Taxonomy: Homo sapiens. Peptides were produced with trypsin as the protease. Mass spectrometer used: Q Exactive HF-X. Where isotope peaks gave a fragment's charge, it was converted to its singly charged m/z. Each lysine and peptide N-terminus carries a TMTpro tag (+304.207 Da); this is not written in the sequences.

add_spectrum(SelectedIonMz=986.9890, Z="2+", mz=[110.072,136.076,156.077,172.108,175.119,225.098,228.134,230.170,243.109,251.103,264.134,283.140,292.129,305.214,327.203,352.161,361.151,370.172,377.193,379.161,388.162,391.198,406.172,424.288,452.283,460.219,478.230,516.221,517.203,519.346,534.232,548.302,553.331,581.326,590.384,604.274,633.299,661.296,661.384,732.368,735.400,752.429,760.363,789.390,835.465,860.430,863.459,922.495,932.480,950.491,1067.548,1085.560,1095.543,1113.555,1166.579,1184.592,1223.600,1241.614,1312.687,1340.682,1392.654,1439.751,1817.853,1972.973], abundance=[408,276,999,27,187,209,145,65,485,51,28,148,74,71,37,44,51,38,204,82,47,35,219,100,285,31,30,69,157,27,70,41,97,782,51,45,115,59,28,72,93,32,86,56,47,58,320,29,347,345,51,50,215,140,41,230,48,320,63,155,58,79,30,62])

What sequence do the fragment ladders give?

The precursor ion (m/z 986.9890, charge 2+) has a neutral mass of 1971.963 Da.

y series | from C-terminus | start H2O + H+ (19.018):
y1 156.077: +137.059 = H
y2 243.109: +87.032 = S
y3 406.172: +163.063 = Y
y4 534.232: +128.060 = Q
y5 633.299: +99.067 = V
y6 732.368: +99.069 = V
y7 789.390: +57.022 = G
y8 860.430: +71.040 = A
y(n) 1392.654: +532.224 = a gap, left open
Mass difference, last y ion to MH+: 580.32 = a mass that would fit E + F, after taking off the terminal +304.21

b series, reading in from the N-terminus, initial value a proton (1.007):
b1 452.283: +451.276 = F with the terminal +304.21
b2 581.326: +129.043 = E
b4 735.400: +154.074 = a mass that would fit G + P
b5 863.459: +128.059 = Q
b6 950.491: +87.032 = S
b7 1113.555: +163.064 = Y
b8 1184.592: +71.037 = A
b9 1241.614: +57.022 = G
b10 1340.682: +99.068 = V
b11 1439.751: +99.069 = V

Result: FE(154.074 Da)QSYAGVVQYSH, incomplete where a mass is shown.

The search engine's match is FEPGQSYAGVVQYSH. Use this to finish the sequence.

PG accounts for the 154.074 gap (calc. 154.074).
Total: 1971.965 Da calculated, 1971.963 Da from the precursor.

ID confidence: 99%
Ion assignments:
imm H: 110.072
imm Y: 136.076
y1: 156.077
y2-H2O: 225.098
internal VQ: 228.134
y2: 243.109
internal SY: 251.103
internal QY-CO: 264.134
internal PGQ: 283.140
internal QY: 292.129
tag ion: 305.214
internal VVQ: 327.203
internal QSY-H2O: 361.151
internal PGQS: 370.172
internal QSY: 379.161
y3-H2O: 388.162
internal VQY: 391.198
y3: 406.172
a1: 424.288
b1: 452.283
internal VQYS: 478.230
y4-H2O: 516.221
y4-NH3: 517.203
y4: 534.232
a2: 553.331
b2: 581.326
internal PGQSYA: 604.274
y5: 633.299
y6: 732.368
b4: 735.400
y7: 789.390
a5: 835.465
y8: 860.430
b5: 863.459
a6: 922.495
b6-H2O: 932.480
b6: 950.491
a7: 1085.560
b7-H2O: 1095.543
b7: 1113.555
b8-H2O: 1166.579
b8: 1184.592
b9-H2O: 1223.600
b9: 1241.614
a10: 1312.687
b10: 1340.682
y13: 1392.654
b11: 1439.751
precursor: 1972.973